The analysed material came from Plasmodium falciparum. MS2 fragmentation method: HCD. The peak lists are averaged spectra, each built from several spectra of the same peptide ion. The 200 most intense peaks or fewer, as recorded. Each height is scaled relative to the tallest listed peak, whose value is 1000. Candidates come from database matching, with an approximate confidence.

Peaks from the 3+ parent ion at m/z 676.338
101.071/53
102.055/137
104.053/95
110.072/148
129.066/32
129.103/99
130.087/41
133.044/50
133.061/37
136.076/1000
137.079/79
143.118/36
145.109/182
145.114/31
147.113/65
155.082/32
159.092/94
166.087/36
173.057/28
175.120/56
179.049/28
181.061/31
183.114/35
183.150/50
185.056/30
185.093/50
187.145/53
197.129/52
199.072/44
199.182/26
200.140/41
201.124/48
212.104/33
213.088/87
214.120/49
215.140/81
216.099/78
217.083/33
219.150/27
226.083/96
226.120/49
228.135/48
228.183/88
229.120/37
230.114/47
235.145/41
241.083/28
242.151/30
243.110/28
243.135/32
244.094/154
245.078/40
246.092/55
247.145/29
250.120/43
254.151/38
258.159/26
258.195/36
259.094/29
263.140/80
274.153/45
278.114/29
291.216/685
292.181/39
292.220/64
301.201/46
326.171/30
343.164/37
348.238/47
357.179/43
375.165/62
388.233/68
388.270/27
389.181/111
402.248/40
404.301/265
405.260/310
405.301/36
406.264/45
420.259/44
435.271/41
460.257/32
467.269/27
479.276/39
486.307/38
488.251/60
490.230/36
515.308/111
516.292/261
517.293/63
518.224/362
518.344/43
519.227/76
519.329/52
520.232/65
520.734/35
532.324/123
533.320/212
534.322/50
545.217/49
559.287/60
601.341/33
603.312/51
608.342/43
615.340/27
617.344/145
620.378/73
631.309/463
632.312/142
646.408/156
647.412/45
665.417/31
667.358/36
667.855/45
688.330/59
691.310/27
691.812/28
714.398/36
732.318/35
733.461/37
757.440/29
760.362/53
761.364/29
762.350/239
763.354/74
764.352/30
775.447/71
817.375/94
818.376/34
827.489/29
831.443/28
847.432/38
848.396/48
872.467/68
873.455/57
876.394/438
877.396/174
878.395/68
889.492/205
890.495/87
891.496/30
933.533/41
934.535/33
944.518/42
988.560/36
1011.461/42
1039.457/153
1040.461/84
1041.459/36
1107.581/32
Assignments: 291.216 [y_1], 405.260 [y_2], 533.320 [y_3], 646.408 [y_4], 775.447 [y_5], 889.492 [y_6], 988.560 [y_7], 274.153 [b_1], 389.181 [b_2], 518.224 [b_3], 631.309 [b_4], 762.350 [b_5], 876.394 [b_6], 1039.457 [b_7], 515.308 [y_3-H2O], 516.292 [y_3-NH3], 757.440 [y_5-H2O], 872.467 [y_6-NH3], 490.230 [a_3], 603.312 [a_4], 848.396 [a_6], 1011.461 [a_7], 214.120 [VN internal], 215.140 [EI-CO internal], 216.099 [NE-CO internal], 217.083 [DE-CO internal], 226.083 [NE-H2O internal], 235.145 [YV-CO internal], 242.151 [IQ internal], 243.110 [QN internal], 243.135 [EI internal], 244.094 [NE internal], 245.078 [DE internal], 246.092 [MN internal], 250.120 [NY-CO internal], 263.140 [YV internal], 278.114 [NY internal], 343.164 [VNE internal], 357.179 [NEI internal], 101.071 [imm. Q], 102.055 [imm. E], 104.053 [imm. M], 136.076 [imm. Y], 145.109 [cleaved tag], 137.079 [imm. Y iso1], 292.220 [y_1 iso1], 406.264 [y_2 iso1], 517.293 [y_3-NH3 iso1], 519.227 [b_3 iso1], 534.322 [y_3 iso1], 632.312 [b_4 iso1], 647.412 [y_4 iso1], 763.354 [b_5 iso1], 764.352 [b_5 iso2], 873.455 [y_6-NH3 iso1], 877.396 [b_6 iso1], 878.395 [b_6 iso2], 890.495 [y_6 iso1], 891.496 [y_6 iso2], 1040.461 [b_7 iso1], 1041.459 [b_7 iso2]
ID: [iTRAQ4plex]-EDEIMNYVNEIQNK[iTRAQ4plex] - 99%
PTMs: an iTRAQ 4-plex tag on the N-terminus and an iTRAQ 4-plex tag on K14
Elemental formula: C81[13C]6H139N21[15N]2O30S
Calculated monoisotopic mass: 2025.9921 Da
Explained intensity: 64%
Backbone bonds with an ion: 13 of 13
Protein's organism: Plasmodium falciparum
Residues whose order the peaks leave open: none